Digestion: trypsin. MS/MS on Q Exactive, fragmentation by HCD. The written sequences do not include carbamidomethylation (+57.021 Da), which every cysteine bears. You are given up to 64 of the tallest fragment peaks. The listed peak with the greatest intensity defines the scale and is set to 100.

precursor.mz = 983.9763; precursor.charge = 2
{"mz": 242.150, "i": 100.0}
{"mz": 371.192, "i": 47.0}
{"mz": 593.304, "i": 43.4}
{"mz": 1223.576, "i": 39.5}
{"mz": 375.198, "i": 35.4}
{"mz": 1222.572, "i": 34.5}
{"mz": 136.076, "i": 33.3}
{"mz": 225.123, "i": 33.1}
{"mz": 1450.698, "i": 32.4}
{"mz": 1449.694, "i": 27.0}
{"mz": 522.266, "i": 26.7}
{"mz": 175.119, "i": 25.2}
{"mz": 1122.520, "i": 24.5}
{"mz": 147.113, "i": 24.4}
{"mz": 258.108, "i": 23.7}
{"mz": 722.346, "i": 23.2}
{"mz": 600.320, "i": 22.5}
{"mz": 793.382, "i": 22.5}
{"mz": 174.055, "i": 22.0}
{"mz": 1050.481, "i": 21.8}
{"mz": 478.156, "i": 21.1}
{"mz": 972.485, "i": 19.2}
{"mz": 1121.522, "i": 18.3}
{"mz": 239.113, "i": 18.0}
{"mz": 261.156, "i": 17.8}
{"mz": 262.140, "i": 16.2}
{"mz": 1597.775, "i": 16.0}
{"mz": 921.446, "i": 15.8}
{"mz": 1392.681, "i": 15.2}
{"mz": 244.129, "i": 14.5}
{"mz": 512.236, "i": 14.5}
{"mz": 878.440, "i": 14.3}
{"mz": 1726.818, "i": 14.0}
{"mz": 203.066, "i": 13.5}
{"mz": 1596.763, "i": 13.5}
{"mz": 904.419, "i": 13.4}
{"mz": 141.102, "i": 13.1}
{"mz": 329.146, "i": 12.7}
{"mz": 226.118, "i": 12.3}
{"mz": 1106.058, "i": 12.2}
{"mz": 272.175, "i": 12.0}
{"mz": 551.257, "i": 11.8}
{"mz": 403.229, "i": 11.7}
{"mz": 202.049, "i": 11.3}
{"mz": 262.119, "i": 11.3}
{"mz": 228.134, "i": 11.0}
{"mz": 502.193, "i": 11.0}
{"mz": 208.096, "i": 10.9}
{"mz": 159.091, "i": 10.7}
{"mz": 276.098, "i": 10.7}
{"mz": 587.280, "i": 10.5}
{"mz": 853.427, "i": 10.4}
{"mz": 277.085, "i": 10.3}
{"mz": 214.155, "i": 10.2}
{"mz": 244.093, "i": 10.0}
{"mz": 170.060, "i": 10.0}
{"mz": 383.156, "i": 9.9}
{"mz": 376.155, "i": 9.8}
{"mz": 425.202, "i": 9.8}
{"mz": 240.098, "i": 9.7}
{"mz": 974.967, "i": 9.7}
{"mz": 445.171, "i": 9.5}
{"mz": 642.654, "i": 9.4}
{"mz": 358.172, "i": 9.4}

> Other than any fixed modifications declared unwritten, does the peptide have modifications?
No, nothing to report.

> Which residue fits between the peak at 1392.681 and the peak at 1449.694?
Observed difference: 57.013. Matching residue: glycine (G). Residue mass: 57.021.

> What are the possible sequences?
* LQEFGGLTAEQAEAFNNK (0.99)

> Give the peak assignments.
147.113 y1
214.155 a2
225.123 b2-NH3
228.134 int. GGL
240.098 int. QE-H2O
242.150 b2
244.129 y2-NH3
258.108 int. QE
261.156 y2
262.119 int. FN
329.146 int. AEQ
358.172 y3-NH3
371.192 b3
375.198 y3
522.266 y4
593.304 y5
722.346 y6
793.382 y7
904.419 y8-NH3
921.446 y8
974.967 precursor-H2O++
1050.481 y9
1121.522 y10
1122.520 y10 iso1
1222.572 y11
1223.576 y11 iso1
1392.681 y13
1449.694 y14
1450.698 y14 iso1
1596.763 y15
1597.775 y15 iso1